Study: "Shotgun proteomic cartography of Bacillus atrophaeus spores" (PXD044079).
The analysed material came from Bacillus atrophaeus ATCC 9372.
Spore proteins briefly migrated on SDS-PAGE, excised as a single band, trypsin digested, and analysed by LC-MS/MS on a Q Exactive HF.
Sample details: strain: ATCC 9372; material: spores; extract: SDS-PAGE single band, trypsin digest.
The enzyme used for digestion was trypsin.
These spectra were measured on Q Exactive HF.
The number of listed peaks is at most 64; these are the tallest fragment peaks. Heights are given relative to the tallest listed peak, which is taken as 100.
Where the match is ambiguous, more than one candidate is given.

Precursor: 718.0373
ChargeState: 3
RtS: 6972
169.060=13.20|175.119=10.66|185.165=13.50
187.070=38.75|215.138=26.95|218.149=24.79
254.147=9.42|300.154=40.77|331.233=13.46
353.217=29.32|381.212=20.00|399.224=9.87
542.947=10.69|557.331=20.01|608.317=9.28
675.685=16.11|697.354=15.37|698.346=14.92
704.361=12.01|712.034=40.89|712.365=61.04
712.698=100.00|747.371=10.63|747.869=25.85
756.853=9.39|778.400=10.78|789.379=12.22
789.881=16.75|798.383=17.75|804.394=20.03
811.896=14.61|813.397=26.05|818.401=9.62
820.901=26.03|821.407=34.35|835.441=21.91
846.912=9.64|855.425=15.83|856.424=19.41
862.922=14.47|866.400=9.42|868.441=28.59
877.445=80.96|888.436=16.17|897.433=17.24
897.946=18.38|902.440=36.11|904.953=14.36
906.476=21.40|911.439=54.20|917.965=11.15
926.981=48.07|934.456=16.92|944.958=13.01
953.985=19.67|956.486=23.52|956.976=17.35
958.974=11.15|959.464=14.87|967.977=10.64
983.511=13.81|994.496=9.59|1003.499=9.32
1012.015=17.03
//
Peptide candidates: {"EGLVLFTYLHLAAEPELAK and a calcium ion in place of two protons (+37.947 Da), position not fixed by the fragments": "good"}
Source protein: Alanine dehydrogenase (BATR1942_13785, A0ABM5M0W5)
Protein's organism: Bacillus atrophaeus
Neutral mass: 2151.090 Da
Peaks accounted for: 712.698 = precursor-NH3 3+ isotope, 877.445 = y_15 2+, 712.365 = precursor-NH3 3+, 911.439 = b_16 2+, 926.981 = y_16 2+, 712.034 = precursor-H2O 3+, 300.154 = b_3, 187.070 = b_2, 902.440 = b_16-H2O 2+, 821.407 = y_14 2+ isotope, 868.441 = y_15-H2O 2+, 820.901 = y_14 2+, 218.149 = y_2, 557.331 = y_5, 381.212 = b_4-H2O, 798.383 = b_14 2+, 1012.015 = y_18 2+, 789.881 = b_14-H2O 2+ isotope, 811.896 = y_14-H2O 2+, 983.511 = y_17 2+, 331.233 = y_3, 169.060 = b_2-H2O, 789.379 = b_14-H2O 2+, 958.974 = b_17-H2O 2+, 917.965 = y_16-H2O 2+, 967.977 = b_17 2+, 747.371 = y_13 2+, 399.224 = b_4, 846.912 = b_15 2+, 994.496 = b_18-H2O 2+, 866.400 = y_8, 1003.499 = b_18 2+